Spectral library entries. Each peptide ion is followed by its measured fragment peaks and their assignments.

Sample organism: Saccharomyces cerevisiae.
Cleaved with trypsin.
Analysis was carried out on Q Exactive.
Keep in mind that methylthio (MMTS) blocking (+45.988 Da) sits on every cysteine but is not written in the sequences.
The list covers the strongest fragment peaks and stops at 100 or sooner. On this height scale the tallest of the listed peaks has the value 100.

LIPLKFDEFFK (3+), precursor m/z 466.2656
(97.065, 77), (99.044, 67), (101.060, 32), (104.053, 14),
(109.065, 17), (111.044, 7), (111.080, 19), (113.060, 62),
(115.075, 34), (120.081, 48) imm(F), (121.100, 5), (123.080, 34),
(125.059, 7), (129.102, 83) y(1)-H2O, (130.086, 17) y(1)-NH3, (131.070, 17),
(136.075, 6), (137.096, 5), (139.074, 5), (145.049, 5),
(147.113, 21) y(1), (157.086, 36), (159.092, 4), (169.086, 24),
(175.118, 8), (183.149, 53), (199.180, 100) a(2), (203.092, 6),
(207.113, 4), (211.143, 13), (213.147, 4), (227.175, 18) b(2),
(233.164, 8), (239.114, 21), (242.185, 6), (254.150, 5),
(268.975, 5), (294.180, 8) y(2), (353.156, 22), (390.878, 8) y(9)(3+),
(392.142, 15) internal-FDE, (406.308, 6), (433.082, 5), (570.287, 6) y(4),
(585.812, 6) y(9)(2+), (655.361, 8), (685.307, 6) y(5), (832.388, 36) y(6),
(960.475, 30) y(7), (1073.573, 12) y(8)
Chance of being right: 99%

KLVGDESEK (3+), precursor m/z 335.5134
(70.066, 18), (72.081, 54) imm(V), (74.061, 8) y(1)(2+), (84.045, 30) imm(E-H2O),
(84.081, 100) imm(K-NH3), (86.097, 35) imm(L/I), (87.056, 2), (88.040, 30) imm(D),
(101.071, 3), (101.108, 4) a(1), (102.055, 39) imm(E), (110.072, 13),
(112.087, 2), (120.081, 2), (126.055, 2), (127.050, 7),
(129.102, 96) y(1)-H2O, (130.050, 4), (130.065, 2), (130.086, 24) y(1)-NH3,
(136.075, 3), (141.102, 4), (145.061, 3) internal-GD-CO, (145.097, 4),
(147.113, 48) y(1), (154.049, 3), (157.097, 4) internal-VG, (157.133, 2),
(158.092, 3), (159.112, 16), (171.077, 3), (173.056, 12) internal-GD,
(173.092, 4) y(3)-H2O(2+), (175.119, 8), (183.149, 11), (185.164, 3),
(187.107, 2), (189.086, 8) internal-ES-CO, (197.164, 4), (199.071, 7) internal-ES-H2O,
(209.140, 3), (215.138, 3), (217.081, 7) internal-ES, (224.175, 4) b(2)-H2O,
(225.160, 3) b(2)-NH3, (237.133, 2), (240.134, 6), (242.132, 2),
(242.186, 11) b(2), (245.075, 2) internal-DE, (258.145, 23) y(2)-H2O, (268.090, 2),
(276.155, 10) y(2), (301.187, 7), (304.187, 4), (313.260, 2) a(3),
(323.243, 11) b(3)-H2O, (341.254, 17) b(3), (363.188, 30) y(3), (398.275, 14) b(4),
(399.197, 3), (430.244, 2), (470.309, 4), (474.219, 19) y(4)-H2O,
(483.255, 4), (492.229, 9) y(4), (498.266, 3), (513.302, 18) b(5),
(559.282, 7), (610.246, 6), (628.252, 8), (664.277, 3) y(6)
Chance of being right: 99%

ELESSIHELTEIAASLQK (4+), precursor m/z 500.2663
(143.081, 6) internal-AA, (143.117, 3), (147.113, 8) y(1), (173.128, 14) internal-SI-CO,
(197.128, 75), (199.071, 6) internal-ES-H2O, (201.123, 13) internal-SI, (212.101, 5) internal-AAS-H2O,
(215.138, 49) a(2), (217.081, 4) internal-ES, (225.122, 31) b(2)-H2O, (229.117, 5),
(230.112, 4) internal-AAS, (231.097, 6) internal-TE, (240.135, 6), (242.149, 15) internal-LQ,
(243.133, 13) b(2), (254.149, 8) internal-ASL-H2O, (257.160, 20) y(2)-H2O, (258.143, 35) y(2)-NH3,
(272.159, 5) internal-ASL, (273.665, 4) y(5)(2+), (275.171, 26) y(2), (325.187, 8),
(330.163, 4) internal-LES, (354.165, 14) b(3)-H2O, (380.194, 5) internal-IHE, (388.255, 21) y(3),
(425.218, 4), (463.229, 6), (475.286, 67) y(4), (495.724, 4),
(536.246, 4), (546.322, 98) y(5), (554.254, 7), (561.280, 5) b(10)-H2O(2+),
(599.348, 5) y(6)-H2O, (617.360, 100) y(6), (639.328, 7), (663.346, 14),
(665.286, 6), (666.300, 4), (667.335, 7), (730.448, 16) y(7),
(750.379, 23), (752.407, 15), (778.372, 17) b(7)-H2O, (796.385, 11) b(7),
(861.406, 13), (879.419, 22), (897.424, 14) a(8), (907.411, 27) b(8)-H2O,
(925.419, 6) b(8), (1008.463, 19), (1020.497, 17) b(9)-H2O, (1026.473, 5),
(1038.495, 6), (1103.523, 23), (1104.541, 8), (1121.543, 20) b(10)-H2O,
(1139.571, 7), (1250.585, 15) b(11)-H2O, (1268.598, 20) b(11)
Chance of being right: 98%

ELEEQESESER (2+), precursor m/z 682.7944
(102.055, 39) a(1), (130.049, 7), (158.963, 7), (175.118, 28) y(1),
(187.072, 6), (197.128, 49), (215.138, 100) a(2), (225.123, 32) b(2)-H2O,
(240.095, 8) internal-EQ-H2O, (241.081, 36) internal-EE-H2O, (243.133, 30) b(2), (244.090, 7),
(258.109, 9) internal-EQ, (259.091, 21) internal-EE, (260.196, 6), (354.166, 11) b(3)-H2O,
(369.139, 11), (372.176, 8) b(3), (391.193, 29) y(3), (423.145, 7),
(423.683, 8) y(7)-H2O(2+), (520.232, 23) y(4), (586.364, 21), (607.267, 80) y(5),
(736.310, 92) y(6), (847.337, 25) y(7)-NH3, (864.362, 48) y(7), (993.405, 62) y(8),
(1105.436, 7) y(9)-NH3, (1122.446, 58) y(9)
Chance of being right: 99%

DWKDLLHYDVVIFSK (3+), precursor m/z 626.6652
(130.065, 7), (130.086, 27) y(1)-NH3, (132.081, 28), (136.075, 31) imm(Y),
(143.045, 26), (147.112, 40) y(1), (158.060, 6), (159.091, 36) imm(W),
(170.060, 13), (173.128, 4), (183.149, 5), (185.165, 5),
(187.086, 6), (187.143, 5), (197.128, 5), (197.165, 3),
(198.992, 4), (199.108, 5), (199.144, 3) internal-VV, (199.179, 3),
(201.122, 18) internal-DL-CO, (211.143, 5), (215.102, 3) internal-DV, (215.138, 5),
(216.133, 25) y(2)-H2O, (226.118, 4), (229.097, 6), (229.118, 7) internal-DL,
(233.164, 5) internal-IF-CO, (234.144, 81) y(2), (244.165, 6), (251.149, 5) internal-LH,
(256.108, 14), (261.158, 4) internal-IF, (270.160, 7), (274.118, 100) a(2),
(284.102, 14) b(2)-H2O, (298.153, 5), (302.112, 18) b(2), (314.169, 6) internal-DVV,
(357.211, 4) internal-KDL, (378.165, 8) internal-YDV, (381.212, 48) y(3), (470.298, 14) internal-KDLL,
(477.231, 7) internal-YDVV, (479.259, 8) internal-DLLH, (494.296, 29) y(4), (536.264, 5) b(8)(2+),
(542.795, 4), (545.236, 7) b(4), (554.291, 15) y(9)(2+), (593.362, 23) y(5),
(593.778, 7) b(9)(2+), (594.279, 7) b(9)(2+) isotope, (607.355, 7), (629.311, 5),
(630.323, 4) a(5), (635.332, 4), (642.337, 4), (643.315, 16) b(10)(2+),
(658.318, 13) b(5), (692.432, 15) y(6), (692.844, 5) b(11)(2+), (724.889, 19) y(12)(2+),
(727.375, 7), (752.357, 5), (753.393, 8) b(6)-H2O, (754.384, 4),
(763.379, 7), (771.405, 25) b(6), (788.936, 30) y(13)(2+), (807.457, 41) y(7),
(851.431, 5), (876.465, 7), (885.440, 5), (955.477, 6),
(956.504, 5), (970.519, 51) y(8), (984.509, 6), (1052.559, 5),
(1083.581, 7), (1084.585, 8), (1107.577, 18) y(9), (1196.664, 7),
(1343.729, 4), (1384.698, 16)
Chance of being right: 99%